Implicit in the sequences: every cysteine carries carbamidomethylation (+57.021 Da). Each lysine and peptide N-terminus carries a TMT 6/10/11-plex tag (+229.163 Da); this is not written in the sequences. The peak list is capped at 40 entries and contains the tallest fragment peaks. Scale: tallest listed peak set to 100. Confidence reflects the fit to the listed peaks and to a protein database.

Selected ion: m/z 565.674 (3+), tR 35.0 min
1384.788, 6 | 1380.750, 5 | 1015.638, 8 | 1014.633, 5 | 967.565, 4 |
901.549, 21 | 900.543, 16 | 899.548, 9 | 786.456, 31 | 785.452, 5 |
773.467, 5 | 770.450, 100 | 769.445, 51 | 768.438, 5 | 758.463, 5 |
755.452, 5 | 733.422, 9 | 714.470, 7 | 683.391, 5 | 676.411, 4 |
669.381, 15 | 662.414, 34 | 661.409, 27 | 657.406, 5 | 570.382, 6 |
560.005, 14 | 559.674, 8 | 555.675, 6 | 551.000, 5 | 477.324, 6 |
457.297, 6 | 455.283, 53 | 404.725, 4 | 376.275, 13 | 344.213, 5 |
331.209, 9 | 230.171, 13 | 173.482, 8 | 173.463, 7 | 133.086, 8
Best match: no peptide assigned
Precursor neutral mass: 1694.000 Da

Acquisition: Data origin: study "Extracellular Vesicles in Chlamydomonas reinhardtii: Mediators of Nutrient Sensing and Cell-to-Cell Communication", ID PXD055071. Taxon: Chlamydomonas reinhardtii. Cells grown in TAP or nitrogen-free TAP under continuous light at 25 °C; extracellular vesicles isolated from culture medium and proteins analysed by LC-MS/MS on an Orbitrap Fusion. Sample details: material: extracellular vesicles from culture medium. enzyme=trypsin. Mass spectrometer: Orbitrap Fusion. Fragmentation method: HCD.